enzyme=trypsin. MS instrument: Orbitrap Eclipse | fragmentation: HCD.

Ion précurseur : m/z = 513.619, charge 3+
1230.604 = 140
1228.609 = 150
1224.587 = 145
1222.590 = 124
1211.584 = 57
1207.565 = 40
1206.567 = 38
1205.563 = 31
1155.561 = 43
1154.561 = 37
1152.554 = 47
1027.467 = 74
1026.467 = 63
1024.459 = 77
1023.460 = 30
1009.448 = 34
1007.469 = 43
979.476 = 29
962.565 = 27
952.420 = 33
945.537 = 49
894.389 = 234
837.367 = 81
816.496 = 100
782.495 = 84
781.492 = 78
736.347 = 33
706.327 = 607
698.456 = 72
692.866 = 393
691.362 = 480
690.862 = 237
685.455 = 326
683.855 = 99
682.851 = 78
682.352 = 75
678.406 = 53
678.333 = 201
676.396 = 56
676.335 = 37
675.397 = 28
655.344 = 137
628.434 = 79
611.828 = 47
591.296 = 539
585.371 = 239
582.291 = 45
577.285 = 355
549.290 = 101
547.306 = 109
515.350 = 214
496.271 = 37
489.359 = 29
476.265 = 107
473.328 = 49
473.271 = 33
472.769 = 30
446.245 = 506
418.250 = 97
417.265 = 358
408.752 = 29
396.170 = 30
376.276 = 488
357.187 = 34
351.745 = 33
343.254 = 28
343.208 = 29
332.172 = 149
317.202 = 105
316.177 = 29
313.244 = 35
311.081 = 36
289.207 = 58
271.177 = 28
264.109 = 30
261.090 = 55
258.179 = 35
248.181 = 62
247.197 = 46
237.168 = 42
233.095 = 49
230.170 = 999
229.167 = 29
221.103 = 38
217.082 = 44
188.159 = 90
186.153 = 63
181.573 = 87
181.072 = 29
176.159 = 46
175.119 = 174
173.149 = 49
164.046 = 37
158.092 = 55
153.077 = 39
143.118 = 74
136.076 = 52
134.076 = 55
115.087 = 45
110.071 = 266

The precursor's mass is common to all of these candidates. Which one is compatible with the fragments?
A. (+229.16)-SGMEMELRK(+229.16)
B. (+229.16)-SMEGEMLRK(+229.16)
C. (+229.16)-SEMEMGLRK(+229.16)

C: (+229.16)-SEMEMGLRK(+229.16). Tally of matched b and y ions: 6 for A, 8 for B and 14 for C.

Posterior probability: 99%
Peak labels: 230.170 cleaved tag, 258.179 y2-NH3²⁺, 289.207 a1, 317.202 b1, 351.745 y4²⁺, 376.276 y1, 408.752 y5-NH3²⁺, 417.265 y5²⁺, 418.250 a2, 446.245 b2, 473.271 y6-NH3²⁺, 515.350 y2-NH3, 547.306 y7²⁺, 549.290 a3, 577.285 b3, 582.291 b8²⁺, 611.828 y8²⁺, 628.434 y3-NH3, 678.333 a4, 685.455 y4-NH3, 706.327 b4, 816.496 y5-NH3, 837.367 b5, 894.389 b6, 945.537 y6-NH3, 962.565 y6, 979.476 a7, 1007.469 b7